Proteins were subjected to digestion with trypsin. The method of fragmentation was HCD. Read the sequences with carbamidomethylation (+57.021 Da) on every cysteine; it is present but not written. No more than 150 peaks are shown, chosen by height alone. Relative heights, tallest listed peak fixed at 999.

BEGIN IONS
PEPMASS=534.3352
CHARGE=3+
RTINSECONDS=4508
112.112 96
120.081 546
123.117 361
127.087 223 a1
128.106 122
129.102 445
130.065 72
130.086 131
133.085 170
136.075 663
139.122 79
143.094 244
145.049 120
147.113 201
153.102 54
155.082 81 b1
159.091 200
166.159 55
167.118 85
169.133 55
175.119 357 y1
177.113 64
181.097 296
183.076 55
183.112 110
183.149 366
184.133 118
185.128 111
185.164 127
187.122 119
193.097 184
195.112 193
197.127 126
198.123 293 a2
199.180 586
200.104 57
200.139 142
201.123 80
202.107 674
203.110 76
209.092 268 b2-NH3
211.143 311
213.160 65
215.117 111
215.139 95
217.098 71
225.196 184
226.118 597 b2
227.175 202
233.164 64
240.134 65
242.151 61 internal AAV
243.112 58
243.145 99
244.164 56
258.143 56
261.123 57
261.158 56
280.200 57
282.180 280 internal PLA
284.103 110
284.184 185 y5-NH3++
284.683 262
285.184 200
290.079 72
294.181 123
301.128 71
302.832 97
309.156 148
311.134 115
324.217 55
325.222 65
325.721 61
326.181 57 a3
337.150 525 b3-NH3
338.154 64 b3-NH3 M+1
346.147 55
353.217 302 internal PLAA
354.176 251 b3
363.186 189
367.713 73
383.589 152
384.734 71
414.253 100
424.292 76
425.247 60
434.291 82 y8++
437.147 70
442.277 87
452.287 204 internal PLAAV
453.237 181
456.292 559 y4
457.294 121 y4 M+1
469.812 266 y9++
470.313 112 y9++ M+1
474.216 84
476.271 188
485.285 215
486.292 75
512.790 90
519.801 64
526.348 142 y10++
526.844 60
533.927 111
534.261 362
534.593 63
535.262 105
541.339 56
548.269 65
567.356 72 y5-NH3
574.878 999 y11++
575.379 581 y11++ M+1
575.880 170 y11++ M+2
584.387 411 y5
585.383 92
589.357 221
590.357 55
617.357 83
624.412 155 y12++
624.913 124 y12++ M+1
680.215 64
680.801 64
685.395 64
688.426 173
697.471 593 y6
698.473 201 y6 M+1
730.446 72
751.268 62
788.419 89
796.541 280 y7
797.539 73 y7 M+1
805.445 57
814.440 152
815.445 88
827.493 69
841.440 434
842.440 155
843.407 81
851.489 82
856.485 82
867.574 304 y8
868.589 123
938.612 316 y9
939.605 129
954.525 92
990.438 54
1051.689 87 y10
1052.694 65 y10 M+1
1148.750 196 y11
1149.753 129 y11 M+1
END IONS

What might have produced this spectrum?
(+26.02)-QAQVPLAAVIKPLAR
Reliability: 0.85

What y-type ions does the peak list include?
y1, y4, y5, y6, y7, y8, y9, y10, y11 and y12.